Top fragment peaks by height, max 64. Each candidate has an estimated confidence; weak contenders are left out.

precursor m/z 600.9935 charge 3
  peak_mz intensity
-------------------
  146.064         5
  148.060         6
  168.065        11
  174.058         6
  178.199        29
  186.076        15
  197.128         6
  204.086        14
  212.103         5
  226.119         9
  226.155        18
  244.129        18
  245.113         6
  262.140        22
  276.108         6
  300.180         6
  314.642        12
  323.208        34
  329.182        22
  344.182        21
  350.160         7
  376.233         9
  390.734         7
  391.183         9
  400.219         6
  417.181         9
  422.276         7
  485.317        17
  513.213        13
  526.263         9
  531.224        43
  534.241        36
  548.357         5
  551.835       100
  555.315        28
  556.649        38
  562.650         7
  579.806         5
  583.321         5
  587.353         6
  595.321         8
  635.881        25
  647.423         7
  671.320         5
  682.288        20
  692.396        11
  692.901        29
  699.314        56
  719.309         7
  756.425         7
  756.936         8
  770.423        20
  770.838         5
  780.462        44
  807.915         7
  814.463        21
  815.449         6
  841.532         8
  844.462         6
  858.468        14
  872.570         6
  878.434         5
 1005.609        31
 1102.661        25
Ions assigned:
- y10^2+, 551.835
- b6, 699.314
- y7, 780.462
- b4, 531.224
- internal PPK, 323.208
- y9, 1005.609
- y13^2+, 692.901
- y5, 555.315
- y10, 1102.661
- y12^2+, 635.881
- y2, 262.140
- y3-NH3, 344.182
- y15^2+, 814.463
- b6-NH3, 682.288
- b14^2+, 770.423
- y2-H2O, 244.129
- internal PK, 226.155
- b4-H2O, 513.213
- b5^2+, 314.642
- b3, 417.181
- precursor-NH3^3+, 595.321
- b6^2+, 350.160
- internal PKPPVK, 647.423
- y7^2+, 390.734
- internal KPPV, 422.276
- b1, 174.058
- internal PV, 197.128
- y2-NH3, 245.113
- y11^2+, 587.353
- a1, 146.064
- internal NP, 212.103
- a6, 671.320
- internal PPKPK, 548.357
Match: (+42.01)-MDKNPAPPKPKPPVKD, 99%
PTMs: acetylation on the N-terminus
Formula: C81H133N21O23S
Mass error: -1.0 ppm
Backbone bonds with an ion: 9 of 15
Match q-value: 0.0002
Protein: Glabrous enhancer-binding protein-like DBD domain-containing protein (LOC112278866, A9TXG6)
Taxon: Physcomitrium patens
Precursor neutral mass: 1799.959 Da
Residues the ladder does not order: D2-K3, P8-K9, P10-K11, P12-V14, K15-D16

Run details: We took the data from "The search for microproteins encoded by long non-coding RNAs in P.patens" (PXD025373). Sampled organism(s): Physcomitrium patens. Recorded for this sample: material: gametophore; extract: endogenous peptides. Digestion protocol: none (no protease). Instrument: Q Exactive HF; fragmentation: HCD.